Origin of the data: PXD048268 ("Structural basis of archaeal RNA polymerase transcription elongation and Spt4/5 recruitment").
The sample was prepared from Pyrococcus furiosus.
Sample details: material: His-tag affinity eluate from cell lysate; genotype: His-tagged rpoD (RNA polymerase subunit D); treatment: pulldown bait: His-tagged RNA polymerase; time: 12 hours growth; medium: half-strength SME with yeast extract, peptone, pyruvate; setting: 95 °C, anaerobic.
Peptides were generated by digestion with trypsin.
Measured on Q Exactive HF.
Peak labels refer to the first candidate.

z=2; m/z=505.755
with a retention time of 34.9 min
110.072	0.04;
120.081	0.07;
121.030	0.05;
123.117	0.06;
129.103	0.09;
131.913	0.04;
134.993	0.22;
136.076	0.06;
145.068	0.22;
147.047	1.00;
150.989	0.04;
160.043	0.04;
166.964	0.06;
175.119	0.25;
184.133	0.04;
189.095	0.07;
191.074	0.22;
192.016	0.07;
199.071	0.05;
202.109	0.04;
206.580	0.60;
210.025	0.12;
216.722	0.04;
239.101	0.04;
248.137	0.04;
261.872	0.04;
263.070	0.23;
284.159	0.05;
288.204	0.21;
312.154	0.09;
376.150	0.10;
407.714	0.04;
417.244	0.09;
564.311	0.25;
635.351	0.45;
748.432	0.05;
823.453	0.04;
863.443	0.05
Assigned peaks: 175.119 -> y1, 288.204 -> y2, 417.244 -> y3, 564.311 -> y4, 635.351 -> y5, 748.432 -> y6, 263.070 -> b2, 376.150 -> b3, 199.071 -> b2-CH4SO, 312.154 -> b3-CH4SO, 120.081 -> Imm-F
Peptide: M[+15.9949]DLAFELR
Reliability: 0.99
Mods: oxidation on M1 | Elemental formula: C44H71N11O14S | Monoisotopic mass: 1009.4903 Da | Explained intensity: 35% | Bond coverage: 6 of 7 | Source protein: Large ribosomal subunit protein eL30 (rpl30e, Q8U0M6) | Position in protein: 1-8 | Observed mass: 1009.495 Da | Residues whose order the peaks leave open: M1-D2